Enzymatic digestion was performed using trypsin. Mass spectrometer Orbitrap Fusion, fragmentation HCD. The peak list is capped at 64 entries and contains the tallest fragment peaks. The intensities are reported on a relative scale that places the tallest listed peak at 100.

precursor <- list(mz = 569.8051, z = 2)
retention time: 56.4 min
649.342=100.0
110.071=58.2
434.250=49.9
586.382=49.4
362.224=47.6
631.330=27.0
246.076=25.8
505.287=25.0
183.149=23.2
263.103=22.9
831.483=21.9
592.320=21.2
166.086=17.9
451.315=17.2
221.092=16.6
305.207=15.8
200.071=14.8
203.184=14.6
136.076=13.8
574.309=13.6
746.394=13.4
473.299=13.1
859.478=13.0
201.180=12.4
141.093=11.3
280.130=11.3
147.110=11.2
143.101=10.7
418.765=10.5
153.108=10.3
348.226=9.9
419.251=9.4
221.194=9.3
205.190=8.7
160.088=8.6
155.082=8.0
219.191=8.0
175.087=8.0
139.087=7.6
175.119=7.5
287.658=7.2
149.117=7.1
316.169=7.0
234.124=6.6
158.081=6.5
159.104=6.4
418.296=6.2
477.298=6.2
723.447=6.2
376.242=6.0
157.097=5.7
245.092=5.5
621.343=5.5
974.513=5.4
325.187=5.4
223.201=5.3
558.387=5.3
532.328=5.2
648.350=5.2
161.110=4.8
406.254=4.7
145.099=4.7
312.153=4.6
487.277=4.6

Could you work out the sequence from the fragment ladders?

The precursor ion at m/z 569.8051 carries charge 2+, so its neutral mass is 1137.596 Da.

b-ion ladder, read starting at the N-terminus, from a single proton (1.007):
b1 434.250: +433.243 = E with the terminal +304.21
b2 505.287: +71.037 = A
b3 592.320: +87.033 = S
b4 649.342: +57.022 = G
b5 746.394: +97.052 = P
b6 859.478: +113.084 = L/I
Step from the last b ion to MH+ less water: 261.11 = a gap that fits F + N (order open)

Together the steps give (itraq8)-EASGPL[261.11 Da], with each open stretch written as its mass. I and L are not distinguished.

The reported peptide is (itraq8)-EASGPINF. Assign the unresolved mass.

NF weighs 261.111, for the gap of 261.11.
Its calculated mass is 1137.597 Da, and the precursor gives 1137.596.

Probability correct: 0.99
Peak annotations: 166.086 = y1; 280.130 = y2; 434.250 = b1; 505.287 = b2; 592.320 = b3; 649.342 = b4; 746.394 = b5; 859.478 = b6; 263.103 = y2-NH3; 487.277 = b2-H2O; 574.309 = b3-H2O; 631.330 = b4-H2O; 406.254 = a1; 477.298 = a2; 621.343 = a4; 831.483 = a6; 325.187 = PIN internal